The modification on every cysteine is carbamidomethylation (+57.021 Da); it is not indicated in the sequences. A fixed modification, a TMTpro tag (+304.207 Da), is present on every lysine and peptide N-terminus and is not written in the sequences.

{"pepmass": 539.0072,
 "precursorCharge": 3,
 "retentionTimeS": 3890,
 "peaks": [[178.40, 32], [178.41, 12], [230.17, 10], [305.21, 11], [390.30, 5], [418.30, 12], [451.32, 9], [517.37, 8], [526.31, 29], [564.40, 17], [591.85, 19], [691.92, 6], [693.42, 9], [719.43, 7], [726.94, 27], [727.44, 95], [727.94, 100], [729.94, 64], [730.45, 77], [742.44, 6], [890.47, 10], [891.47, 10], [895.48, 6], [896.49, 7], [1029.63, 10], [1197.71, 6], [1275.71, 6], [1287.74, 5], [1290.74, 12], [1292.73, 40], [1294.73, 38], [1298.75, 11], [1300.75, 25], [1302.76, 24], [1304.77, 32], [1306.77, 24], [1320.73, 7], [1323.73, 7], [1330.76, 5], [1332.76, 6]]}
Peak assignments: 451.32: y1 +K, 564.40: y2 +L, 1197.71: y8, 418.30: b1 +I, 517.37: b2 +V, 390.30: a1, 305.21: cleaved tag
Sequence: IVLNGIDLK, carrying a sodium ion in place of a proton (+21.982 Da) at an undetermined site, low, 40%
Precursor neutral mass: 1614.000 Da

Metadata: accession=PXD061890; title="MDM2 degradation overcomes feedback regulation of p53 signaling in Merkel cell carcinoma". Sample source (organism): Homo sapiens. The digestion used trypsin. Data were collected with HCD fragmentation on Orbitrap Fusion Lumos.